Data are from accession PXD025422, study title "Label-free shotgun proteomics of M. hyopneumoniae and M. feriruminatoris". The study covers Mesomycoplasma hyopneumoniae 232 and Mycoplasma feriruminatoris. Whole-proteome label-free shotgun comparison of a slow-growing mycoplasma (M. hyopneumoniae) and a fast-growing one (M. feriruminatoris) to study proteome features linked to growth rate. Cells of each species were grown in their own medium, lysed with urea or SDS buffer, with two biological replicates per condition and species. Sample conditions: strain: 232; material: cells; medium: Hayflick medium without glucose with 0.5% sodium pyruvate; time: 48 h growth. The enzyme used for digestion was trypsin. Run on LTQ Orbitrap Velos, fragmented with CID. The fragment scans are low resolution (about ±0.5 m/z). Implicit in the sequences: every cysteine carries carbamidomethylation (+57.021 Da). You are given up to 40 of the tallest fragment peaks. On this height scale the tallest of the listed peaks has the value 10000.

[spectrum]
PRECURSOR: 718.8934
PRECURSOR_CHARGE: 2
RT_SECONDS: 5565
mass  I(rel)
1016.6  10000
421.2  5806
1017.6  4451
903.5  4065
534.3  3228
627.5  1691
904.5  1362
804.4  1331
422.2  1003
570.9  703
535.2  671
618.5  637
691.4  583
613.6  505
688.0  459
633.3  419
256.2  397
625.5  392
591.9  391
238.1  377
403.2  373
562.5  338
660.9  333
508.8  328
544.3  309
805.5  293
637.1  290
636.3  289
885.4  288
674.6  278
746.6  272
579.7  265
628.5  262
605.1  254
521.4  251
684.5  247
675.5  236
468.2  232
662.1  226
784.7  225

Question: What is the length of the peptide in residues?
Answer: The peptide has 13 residues.

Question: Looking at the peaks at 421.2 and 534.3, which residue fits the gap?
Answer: The gap is 113.1, which matches leucine or isoleucine (L/I), residue mass 113.1.

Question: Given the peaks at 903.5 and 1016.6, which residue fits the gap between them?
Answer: Gap 113.1: leucine or isoleucine (L/I), residue mass 113.1.

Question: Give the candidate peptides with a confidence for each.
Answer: KNFATEIVLPSAF
Probability: 99%

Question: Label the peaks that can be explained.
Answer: 1016.6: b9 | 421.2: y4 | 1017.6: b9 isotope | 903.5: b8 | 534.3: y5 | 627.5: b12-H2O++ | 904.5: b8 isotope | 804.4: b7 | 422.2: y4 isotope | 535.2: y5 isotope | 691.4: b6 | 633.3: y6 | 403.2: y4-H2O | 544.3: b5-H2O | 805.5: b7 isotope | 885.4: b8-H2O

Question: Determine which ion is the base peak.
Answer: What appears at m/z 1016.6 is b9, namely the first 9 residues (KNFATEIVL), charge 1+.

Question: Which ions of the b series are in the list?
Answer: b6, b7, b8 and b9.